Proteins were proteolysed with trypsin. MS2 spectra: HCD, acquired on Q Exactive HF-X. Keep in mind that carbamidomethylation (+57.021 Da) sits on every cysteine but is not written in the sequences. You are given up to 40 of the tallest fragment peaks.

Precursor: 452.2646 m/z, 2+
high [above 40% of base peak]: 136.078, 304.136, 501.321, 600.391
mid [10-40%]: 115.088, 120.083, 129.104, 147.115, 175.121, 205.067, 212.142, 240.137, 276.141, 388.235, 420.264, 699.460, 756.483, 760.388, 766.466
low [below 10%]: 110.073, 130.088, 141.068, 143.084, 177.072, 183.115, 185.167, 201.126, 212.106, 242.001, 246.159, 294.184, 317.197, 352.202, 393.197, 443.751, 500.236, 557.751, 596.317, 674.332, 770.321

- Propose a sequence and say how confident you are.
  M(ox)GVVLAAAR - very high

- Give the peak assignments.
  int(AA-CO) (115.088); b2-CH4SO (141.068); int(AA) (143.084); y1 (175.121); a2 (177.072); b2 (205.067); b3-CH4SO (240.137); y2 (246.159); a3 (276.141); b3 (304.136); y3 (317.197); y4 (388.235); parent-CH4SO^2+ (420.264); parent-NH3^2+ (443.751); y5 (501.321); y6 (600.391); y7 (699.460); y8 (756.483)

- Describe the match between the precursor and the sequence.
  Error in ppm: +15.3 (calculated m/z 452.2577).